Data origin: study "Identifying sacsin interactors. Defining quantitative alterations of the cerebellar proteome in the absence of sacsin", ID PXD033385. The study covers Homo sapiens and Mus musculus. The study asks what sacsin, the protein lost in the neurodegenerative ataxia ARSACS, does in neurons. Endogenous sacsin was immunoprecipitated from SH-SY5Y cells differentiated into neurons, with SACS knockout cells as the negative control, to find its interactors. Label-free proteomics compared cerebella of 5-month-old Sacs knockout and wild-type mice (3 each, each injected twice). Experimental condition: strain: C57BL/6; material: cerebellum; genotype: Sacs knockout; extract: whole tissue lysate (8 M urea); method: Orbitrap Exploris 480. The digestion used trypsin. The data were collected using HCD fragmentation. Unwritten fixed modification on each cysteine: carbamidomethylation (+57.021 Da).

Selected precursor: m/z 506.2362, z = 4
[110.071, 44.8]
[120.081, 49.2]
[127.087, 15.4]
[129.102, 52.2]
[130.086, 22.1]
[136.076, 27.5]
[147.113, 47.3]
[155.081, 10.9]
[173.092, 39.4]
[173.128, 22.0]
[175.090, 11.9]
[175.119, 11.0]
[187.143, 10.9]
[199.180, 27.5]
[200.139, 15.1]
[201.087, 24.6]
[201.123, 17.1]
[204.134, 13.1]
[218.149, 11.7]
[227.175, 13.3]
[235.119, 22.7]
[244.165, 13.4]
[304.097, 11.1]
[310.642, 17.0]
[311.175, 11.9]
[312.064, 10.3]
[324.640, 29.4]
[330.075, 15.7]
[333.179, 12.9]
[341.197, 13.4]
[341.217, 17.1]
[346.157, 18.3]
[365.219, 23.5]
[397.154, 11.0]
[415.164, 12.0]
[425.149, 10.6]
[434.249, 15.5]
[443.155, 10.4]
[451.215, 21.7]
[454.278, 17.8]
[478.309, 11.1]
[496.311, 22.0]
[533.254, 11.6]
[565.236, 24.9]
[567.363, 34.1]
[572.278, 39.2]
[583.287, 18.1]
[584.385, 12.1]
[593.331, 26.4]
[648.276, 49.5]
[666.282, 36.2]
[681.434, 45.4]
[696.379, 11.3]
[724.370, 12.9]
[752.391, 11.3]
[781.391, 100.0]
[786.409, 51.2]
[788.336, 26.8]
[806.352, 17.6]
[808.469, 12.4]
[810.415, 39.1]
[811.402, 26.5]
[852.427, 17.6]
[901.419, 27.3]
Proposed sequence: LCRVEQDLAMGTDAEGEK - strong, 90%
Molecular formula: C81H136N24O32S2
Theoretical neutral mass: 2020.9194 Da
Precursor error: -1.8 ppm
Matched intensity: 21%
Source protein: Syntaxin-binding protein 1 (STXBP1, P61764)
Protein's organism: Homo sapiens
Measured neutral mass: 2020.916 Da
Stretches of unproven order: L1-D7, L8-M10, G11-T12, A14-E15, G16-E17
Assignments:
[110.071, 44.8] (?)
[120.081, 49.2] (?)
[127.087, 15.4] (?)
[129.102, 52.2] (y1-H2O)
[130.086, 22.1] (y1-NH3)
[136.076, 27.5] (?)
[147.113, 47.3] (y1)
[155.081, 10.9] (?)
[173.092, 39.4] (?)
[173.128, 22.0] (?)
[175.090, 11.9] (?)
[175.119, 11.0] (?)
[187.143, 10.9] (?)
[199.180, 27.5] (?)
[200.139, 15.1] (?)
[201.087, 24.6] (?)
[201.123, 17.1] (?)
[204.134, 13.1] (?)
[218.149, 11.7] (?)
[227.175, 13.3] (?)
[235.119, 22.7] (?)
[244.165, 13.4] (?)
[304.097, 11.1] (?)
[310.642, 17.0] (?)
[311.175, 11.9] (?)
[312.064, 10.3] (?)
[324.640, 29.4] (y6++)
[330.075, 15.7] (?)
[333.179, 12.9] (y3)
[341.197, 13.4] (?)
[341.217, 17.1] (?)
[346.157, 18.3] (?)
[365.219, 23.5] (?)
[397.154, 11.0] (?)
[415.164, 12.0] (?)
[425.149, 10.6] (?)
[434.249, 15.5] (?)
[443.155, 10.4] (?)
[451.215, 21.7] (b7++)
[454.278, 17.8] (?)
[478.309, 11.1] (?)
[496.311, 22.0] (?)
[533.254, 11.6] (y5)
[565.236, 24.9] (?)
[567.363, 34.1] (?)
[572.278, 39.2] (?)
[583.287, 18.1] (?)
[584.385, 12.1] (?)
[593.331, 26.4] (?)
[648.276, 49.5] (y6)
[666.282, 36.2] (?)
[681.434, 45.4] (?)
[696.379, 11.3] (?)
[724.370, 12.9] (?)
[752.391, 11.3] (?)
[781.391, 100.0] (?)
[786.409, 51.2] (?)
[788.336, 26.8] (y8-H2O)
[806.352, 17.6] (y8)
[808.469, 12.4] (?)
[810.415, 39.1] (?)
[811.402, 26.5] (?)
[852.427, 17.6] (?)
[901.419, 27.3] (b7)
Another precursor seems to contribute: HPESNTAGMDIFAK [z=3] - 218.149 [y2]; 235.119 [b2]; 365.219 [y3]; 565.236 [b5]; 593.331 [y5]; 666.282 [b6]; 724.370 [y6]; 781.391 [y7]; 852.427 [y8]